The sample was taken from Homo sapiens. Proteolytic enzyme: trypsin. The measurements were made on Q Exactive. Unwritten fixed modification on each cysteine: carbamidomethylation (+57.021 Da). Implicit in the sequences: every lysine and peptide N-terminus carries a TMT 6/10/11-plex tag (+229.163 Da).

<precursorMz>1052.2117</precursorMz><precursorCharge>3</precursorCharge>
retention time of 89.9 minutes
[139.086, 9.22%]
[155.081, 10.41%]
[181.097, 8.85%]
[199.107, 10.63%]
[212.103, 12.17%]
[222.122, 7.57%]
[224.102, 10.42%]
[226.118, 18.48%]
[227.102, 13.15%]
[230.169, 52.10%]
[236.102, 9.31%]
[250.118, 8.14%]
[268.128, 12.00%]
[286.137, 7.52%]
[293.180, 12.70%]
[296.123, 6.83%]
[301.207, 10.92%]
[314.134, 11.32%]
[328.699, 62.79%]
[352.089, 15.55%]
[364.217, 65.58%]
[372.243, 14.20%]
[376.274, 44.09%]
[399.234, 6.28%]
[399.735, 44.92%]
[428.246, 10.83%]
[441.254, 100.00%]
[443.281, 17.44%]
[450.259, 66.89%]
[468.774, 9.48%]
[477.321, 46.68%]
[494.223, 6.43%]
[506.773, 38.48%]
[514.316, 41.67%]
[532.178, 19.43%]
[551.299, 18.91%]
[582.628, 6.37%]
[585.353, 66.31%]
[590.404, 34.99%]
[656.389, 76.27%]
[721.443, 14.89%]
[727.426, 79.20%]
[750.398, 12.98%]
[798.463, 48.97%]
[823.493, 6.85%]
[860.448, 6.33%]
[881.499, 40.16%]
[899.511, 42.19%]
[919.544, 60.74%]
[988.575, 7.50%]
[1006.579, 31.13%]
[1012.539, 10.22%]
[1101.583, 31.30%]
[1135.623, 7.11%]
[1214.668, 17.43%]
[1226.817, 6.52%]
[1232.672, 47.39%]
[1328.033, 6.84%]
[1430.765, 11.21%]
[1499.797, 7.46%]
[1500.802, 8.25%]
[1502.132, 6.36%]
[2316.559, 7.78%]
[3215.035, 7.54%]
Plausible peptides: {"AAAAAAAATMALAAP[Oxidation]S[Phospho]SPTPESPTMLTK at M+1": "moderate, 65%", "AAAAAAAATM[Oxidation]ALAAPSS[Phospho]PTPESPTMLTK at M+1": "very low, 15%", "AAAAAAAATMALAAPS[Phospho]SP[Oxidation]TPESPTMLTK at M+1": "very low, 15%", "AAAAAAAATM[Oxidation]ALAAPSSPT[Phospho]PESPTMLTK at M+1": "very low, 5%"}
Too few site-determining ions to place the modification firmly.
Protein: Inner centromere protein (INCENP, Q9NQS7); Residues: 127-154; Taxon: Homo sapiens; Neutral mass: 3153.613 Da (M+1 peak)
Assigned peaks (first sequence):
- int PT-H2O, 181.10
- int PT, 199.11
- int PE, 227.10
- intact tag, 230.17
- int SPT-H2O, 268.13
- int SPT, 286.14
- int PES-H2O, 296.12
- b1, 301.21
- int PES, 314.13
- int AP[Oxidation]S[Phospho], 352.09
- b2, 372.24
- y1, 376.27
- b3, 443.28
- y2, 477.32
- b4, 514.32
- b5, 585.35
- y3, 590.40
- b6, 656.39
- y4, 721.44
- b7, 727.43
- y12-H2O 2+, 750.40
- b8, 798.46
- b9-H2O, 881.50
- b9, 899.51
- y6, 919.54
- y7, 1006.58
- b10-H2O, 1012.54
- b11, 1101.58
- y8, 1135.62
- b12, 1214.67
- y9, 1232.67
- y11, 1430.77
- y12-H2O, 1499.80
- y12-H2O iso1, 1500.80